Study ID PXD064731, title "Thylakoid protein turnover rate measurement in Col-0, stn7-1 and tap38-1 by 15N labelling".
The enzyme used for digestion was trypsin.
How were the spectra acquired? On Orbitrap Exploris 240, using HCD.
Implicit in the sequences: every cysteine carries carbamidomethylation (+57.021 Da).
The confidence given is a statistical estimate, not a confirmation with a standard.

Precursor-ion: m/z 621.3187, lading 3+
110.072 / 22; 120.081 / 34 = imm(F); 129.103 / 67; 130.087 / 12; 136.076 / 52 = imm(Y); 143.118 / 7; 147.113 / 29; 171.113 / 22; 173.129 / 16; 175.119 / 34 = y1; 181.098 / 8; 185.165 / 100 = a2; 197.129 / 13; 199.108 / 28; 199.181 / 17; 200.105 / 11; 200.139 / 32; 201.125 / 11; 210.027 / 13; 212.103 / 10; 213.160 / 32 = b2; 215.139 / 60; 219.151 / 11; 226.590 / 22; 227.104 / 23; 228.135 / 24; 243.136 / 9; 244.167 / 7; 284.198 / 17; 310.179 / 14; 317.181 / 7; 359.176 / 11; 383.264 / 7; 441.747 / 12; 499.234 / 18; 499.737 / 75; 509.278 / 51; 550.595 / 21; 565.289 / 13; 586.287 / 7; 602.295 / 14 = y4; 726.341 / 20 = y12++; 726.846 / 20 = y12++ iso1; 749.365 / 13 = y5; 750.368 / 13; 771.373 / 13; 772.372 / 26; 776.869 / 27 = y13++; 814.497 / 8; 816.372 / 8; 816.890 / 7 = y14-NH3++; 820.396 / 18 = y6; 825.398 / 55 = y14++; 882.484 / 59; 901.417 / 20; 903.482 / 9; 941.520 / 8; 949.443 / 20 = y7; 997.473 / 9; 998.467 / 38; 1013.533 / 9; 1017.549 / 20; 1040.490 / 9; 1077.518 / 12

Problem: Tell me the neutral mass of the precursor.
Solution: From (m/z − 1.00728) × 3 we get 1860.934 Da.

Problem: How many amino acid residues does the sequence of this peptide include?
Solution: 16 residues in total.

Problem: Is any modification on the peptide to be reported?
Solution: No, none.

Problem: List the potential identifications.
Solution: VIPTTSGEKEAFTYYR
Est. probability: 0.99
Alternative assignments: none

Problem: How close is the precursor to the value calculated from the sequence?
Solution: Theory gives m/z 621.3159; the error is then +4.6 ppm.

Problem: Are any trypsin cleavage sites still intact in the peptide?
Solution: 1, C-terminal to K9.

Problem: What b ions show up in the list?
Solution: b2.

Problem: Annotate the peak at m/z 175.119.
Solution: m/z 175.119 is identified as y1, representing the last residue (R), charge 1+.